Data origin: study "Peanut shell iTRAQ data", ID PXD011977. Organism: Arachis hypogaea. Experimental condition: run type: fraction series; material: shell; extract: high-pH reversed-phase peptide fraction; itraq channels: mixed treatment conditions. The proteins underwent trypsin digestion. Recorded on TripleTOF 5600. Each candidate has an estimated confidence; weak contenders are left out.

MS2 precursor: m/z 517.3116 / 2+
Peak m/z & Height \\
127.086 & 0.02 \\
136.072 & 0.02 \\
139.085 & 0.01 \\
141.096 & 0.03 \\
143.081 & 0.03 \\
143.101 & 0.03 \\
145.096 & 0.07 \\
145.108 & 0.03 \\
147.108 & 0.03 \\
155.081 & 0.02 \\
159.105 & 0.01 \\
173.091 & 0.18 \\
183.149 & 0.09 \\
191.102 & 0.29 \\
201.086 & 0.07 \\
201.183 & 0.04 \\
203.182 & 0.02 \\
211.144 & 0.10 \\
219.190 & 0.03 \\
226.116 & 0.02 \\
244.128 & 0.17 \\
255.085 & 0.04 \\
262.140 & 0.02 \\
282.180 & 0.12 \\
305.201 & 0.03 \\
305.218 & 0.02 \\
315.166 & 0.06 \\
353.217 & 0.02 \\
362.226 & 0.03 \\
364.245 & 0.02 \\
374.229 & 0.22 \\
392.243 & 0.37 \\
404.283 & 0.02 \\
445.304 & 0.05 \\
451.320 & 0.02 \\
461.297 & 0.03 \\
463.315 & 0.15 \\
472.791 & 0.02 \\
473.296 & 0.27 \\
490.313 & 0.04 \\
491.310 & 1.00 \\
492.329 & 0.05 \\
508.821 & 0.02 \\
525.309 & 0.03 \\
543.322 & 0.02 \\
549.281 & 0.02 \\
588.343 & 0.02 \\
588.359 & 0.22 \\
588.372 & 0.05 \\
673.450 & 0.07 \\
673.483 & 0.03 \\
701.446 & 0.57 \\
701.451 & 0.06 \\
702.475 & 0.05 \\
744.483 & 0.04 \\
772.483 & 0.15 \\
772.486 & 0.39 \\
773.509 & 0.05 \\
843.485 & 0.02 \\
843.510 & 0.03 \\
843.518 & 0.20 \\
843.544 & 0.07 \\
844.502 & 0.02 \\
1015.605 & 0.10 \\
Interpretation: (itraq8)-SVPLAATA
Assignment confidence: 99%
Formula: C39[13C]7H80N11[15N]O14; Matched intensity: 60%; Bond coverage: 6 of 7
Interpreted peaks: 191.102 = y(2) | 262.140 = y(3) | 543.322 = y(6) | 392.243 = b(1) | 491.310 = b(2) | 588.372 = b(3) | 701.451 = b(4) | 772.486 = b(5) | 843.518 = b(6) | 173.091 = y(2)-H2O | 244.128 = y(3)-H2O | 315.166 = y(4)-H2O | 525.309 = y(6)-H2O | 473.296 = b(2)-H2O | 364.245 = a(1) | 463.315 = a(2) | 673.450 = a(4) | 143.081 = int. AA | 183.149 = int. PL-CO | 211.144 = int. PL | 282.180 = int. PLA | 353.217 = int. PLAA